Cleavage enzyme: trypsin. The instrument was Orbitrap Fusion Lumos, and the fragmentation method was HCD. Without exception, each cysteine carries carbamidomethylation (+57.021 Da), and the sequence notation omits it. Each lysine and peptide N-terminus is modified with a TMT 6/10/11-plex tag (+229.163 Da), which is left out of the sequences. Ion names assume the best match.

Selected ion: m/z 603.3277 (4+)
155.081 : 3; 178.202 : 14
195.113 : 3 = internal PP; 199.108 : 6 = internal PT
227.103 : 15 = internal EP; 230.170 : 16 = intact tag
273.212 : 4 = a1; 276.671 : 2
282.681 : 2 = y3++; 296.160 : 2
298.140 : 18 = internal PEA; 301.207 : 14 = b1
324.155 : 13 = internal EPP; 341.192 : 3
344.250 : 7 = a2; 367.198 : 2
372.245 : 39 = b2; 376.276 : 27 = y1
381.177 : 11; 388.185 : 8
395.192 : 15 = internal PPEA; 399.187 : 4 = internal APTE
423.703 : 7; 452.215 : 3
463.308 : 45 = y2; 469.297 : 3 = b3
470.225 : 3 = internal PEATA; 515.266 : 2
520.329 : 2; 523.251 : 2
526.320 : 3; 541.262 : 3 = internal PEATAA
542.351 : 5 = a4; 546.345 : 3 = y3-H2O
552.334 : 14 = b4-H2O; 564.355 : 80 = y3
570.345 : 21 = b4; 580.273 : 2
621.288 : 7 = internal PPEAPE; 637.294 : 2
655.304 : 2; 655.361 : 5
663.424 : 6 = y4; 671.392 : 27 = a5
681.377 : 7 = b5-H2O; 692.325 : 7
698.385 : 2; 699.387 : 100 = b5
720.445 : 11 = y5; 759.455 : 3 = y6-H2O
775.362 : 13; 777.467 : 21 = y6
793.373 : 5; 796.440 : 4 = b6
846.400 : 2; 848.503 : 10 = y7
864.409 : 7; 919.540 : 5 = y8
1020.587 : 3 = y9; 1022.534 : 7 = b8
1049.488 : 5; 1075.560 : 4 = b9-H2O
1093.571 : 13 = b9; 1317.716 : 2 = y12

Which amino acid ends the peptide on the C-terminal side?
That is lysine (K).

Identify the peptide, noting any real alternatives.
AAPTEPPEAPEATAAGGVTSK
Conf.: high
Also possible: none found

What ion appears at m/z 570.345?
The ion b4 gives the peak at m/z 570.345; it corresponds to the first 4 residues (AAPT), charge 1+.

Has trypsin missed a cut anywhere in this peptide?
The peptide contains none.